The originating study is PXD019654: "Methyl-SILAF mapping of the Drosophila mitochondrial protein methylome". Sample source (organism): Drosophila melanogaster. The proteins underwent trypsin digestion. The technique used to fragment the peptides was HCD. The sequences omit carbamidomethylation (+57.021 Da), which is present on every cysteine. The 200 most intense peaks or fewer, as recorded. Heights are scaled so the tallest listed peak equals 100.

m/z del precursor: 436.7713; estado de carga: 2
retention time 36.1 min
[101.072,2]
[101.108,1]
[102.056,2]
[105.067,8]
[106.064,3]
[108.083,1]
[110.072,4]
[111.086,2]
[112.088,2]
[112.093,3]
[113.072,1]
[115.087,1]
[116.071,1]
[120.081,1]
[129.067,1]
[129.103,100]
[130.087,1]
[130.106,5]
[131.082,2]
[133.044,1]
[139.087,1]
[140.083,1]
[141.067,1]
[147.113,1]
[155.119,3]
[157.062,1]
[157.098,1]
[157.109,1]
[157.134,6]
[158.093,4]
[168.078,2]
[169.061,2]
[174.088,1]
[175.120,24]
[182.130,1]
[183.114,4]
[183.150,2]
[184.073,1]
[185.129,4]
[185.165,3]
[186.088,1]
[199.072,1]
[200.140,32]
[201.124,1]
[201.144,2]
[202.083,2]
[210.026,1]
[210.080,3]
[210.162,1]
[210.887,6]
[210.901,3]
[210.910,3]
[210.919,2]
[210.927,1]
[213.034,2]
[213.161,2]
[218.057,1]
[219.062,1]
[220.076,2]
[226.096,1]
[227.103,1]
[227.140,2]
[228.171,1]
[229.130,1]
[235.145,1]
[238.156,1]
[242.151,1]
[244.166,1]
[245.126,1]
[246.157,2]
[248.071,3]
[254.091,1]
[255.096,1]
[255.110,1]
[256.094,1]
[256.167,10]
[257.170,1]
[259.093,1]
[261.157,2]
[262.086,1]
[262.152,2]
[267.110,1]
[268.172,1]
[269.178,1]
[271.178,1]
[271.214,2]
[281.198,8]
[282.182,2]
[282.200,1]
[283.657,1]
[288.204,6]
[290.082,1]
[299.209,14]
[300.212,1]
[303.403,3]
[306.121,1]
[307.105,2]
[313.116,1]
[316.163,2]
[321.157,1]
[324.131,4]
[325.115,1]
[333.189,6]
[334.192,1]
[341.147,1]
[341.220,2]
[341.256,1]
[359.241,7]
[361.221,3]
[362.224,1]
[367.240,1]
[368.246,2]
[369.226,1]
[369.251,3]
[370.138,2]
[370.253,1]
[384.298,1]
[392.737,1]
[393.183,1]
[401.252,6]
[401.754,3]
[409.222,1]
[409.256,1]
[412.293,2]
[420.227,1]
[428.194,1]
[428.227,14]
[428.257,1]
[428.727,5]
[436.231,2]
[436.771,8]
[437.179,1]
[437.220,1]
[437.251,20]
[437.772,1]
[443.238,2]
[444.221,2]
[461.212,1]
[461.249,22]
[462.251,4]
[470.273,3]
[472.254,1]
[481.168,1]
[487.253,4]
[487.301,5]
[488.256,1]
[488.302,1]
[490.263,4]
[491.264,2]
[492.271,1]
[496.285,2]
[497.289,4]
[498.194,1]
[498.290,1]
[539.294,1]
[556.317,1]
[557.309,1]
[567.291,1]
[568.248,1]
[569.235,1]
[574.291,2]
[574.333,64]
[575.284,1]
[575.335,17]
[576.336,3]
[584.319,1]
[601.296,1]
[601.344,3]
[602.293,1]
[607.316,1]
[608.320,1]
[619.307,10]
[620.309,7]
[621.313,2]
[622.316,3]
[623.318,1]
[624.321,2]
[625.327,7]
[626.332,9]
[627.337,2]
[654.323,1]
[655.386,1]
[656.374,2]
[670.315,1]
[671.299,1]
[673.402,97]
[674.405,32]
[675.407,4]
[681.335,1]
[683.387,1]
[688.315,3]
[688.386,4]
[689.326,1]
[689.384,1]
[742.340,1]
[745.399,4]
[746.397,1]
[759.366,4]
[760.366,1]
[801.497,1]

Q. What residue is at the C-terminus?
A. Arginine, written R.

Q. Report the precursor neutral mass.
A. Subtract 1.00728 from the m/z and multiply the result by 2: 871.528 Da.

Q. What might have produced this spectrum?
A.
1. AKVIQSAR, very strong

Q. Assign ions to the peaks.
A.
ion	m/z
y1+	175.120
y2+	246.157
y3+	333.189
y4+	461.249
y5+	574.333
y6+	673.402
y7+	801.497
y7++	401.252
b2+	200.140
b3+	299.209
b4+	412.293
y1-H2O+	157.109
y1-NH3+	158.093
y2-NH3+	229.130
y3-NH3+	316.163
y4-H2O+	443.238
y4-NH3+	444.221
y5-H2O+	556.317
y5-NH3+	557.309
y6-H2O+	655.386
y6-NH3+	656.374
y7-NH3++	392.737
b2-H2O+	182.130
b2-NH3+	183.114
b3-H2O+	281.198
b3-NH3+	282.182
a3+	271.214
a4+	384.298
prec-NH3++	428.257
prec++	436.771
int VI-CO	185.165
int VI	213.161
int KV	228.171
int IQ	242.151
int VIQ	341.220
int KVI	341.256
Q immonium	101.072
K immonium	101.108
R-NH3 immonium	112.088
b2+ isotope	201.144
b3-H2O+ isotope	282.200
b3+ isotope	300.212
y3+ isotope	334.192
y7++ isotope	401.754
y4+ isotope	462.251
y5+ isotope	575.335
y5+ 2nd isotope	576.336
y6+ isotope	674.405
y6+ 2nd isotope	675.407

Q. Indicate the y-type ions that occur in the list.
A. y1, y2, y3, y4, y5, y6 and y7.

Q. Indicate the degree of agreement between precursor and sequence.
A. Against the calculated m/z of 436.7693, the error is +4.7 ppm.